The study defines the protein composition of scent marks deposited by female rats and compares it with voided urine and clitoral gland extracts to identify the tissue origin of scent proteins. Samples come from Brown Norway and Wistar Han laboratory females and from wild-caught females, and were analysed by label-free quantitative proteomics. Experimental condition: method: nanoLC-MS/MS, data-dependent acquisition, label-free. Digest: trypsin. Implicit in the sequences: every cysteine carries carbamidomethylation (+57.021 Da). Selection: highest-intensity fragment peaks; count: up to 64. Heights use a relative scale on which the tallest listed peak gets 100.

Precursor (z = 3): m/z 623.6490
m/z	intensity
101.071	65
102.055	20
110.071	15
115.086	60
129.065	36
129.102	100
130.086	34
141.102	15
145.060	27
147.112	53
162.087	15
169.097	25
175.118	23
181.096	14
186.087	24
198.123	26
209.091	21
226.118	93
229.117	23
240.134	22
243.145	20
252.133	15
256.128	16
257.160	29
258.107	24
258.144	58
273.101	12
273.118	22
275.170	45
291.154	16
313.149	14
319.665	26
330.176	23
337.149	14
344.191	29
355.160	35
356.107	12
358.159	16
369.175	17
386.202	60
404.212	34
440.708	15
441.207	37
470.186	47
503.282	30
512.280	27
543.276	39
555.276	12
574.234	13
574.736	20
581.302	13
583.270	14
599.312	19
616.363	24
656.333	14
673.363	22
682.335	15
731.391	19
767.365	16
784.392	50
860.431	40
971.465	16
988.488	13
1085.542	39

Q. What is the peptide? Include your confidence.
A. KNTPASGQPQEDLVEQK
Match probability: 0.99

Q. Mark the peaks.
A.
129.102 → y(1)-H2O
226.118 → b(2)-NH3
101.071 → imm. Q
386.202 → y(3)-H2O
258.144 → y(2)-NH3
147.112 → y(1)
784.392 → b(8)
470.186 → internal PQED
275.170 → y(2)
860.431 → y(7)
1085.542 → y(9)
543.276 → y(9)^2
441.207 → internal PASGQ
355.160 → internal PQE
404.212 → y(3)
130.086 → y(1)-NH3
503.282 → y(4)
344.191 → b(3)
257.160 → y(2)-H2O
145.060 → internal SG
512.280 → b(5)
319.665 → b(7)-H2O^2
169.097 → internal PA
186.087 → internal GQ
258.107 → internal QE
616.363 → y(5)
229.117 → internal DL
273.118 → internal SGQ
102.055 → imm. E
243.145 → b(2)
599.312 → b(6)
731.391 → y(6)
971.465 → y(8)-NH3
358.159 → internal EDL
256.128 → internal PAS
291.154 → b(6)-H2O^2
767.365 → b(8)-NH3
682.335 → internal PQEDLV
141.102 → internal PA-CO
313.149 → internal NTP
337.149 → internal PQE-H2O
656.333 → b(7)
583.270 → internal PQEDL
988.488 → y(8)
581.302 → b(6)-H2O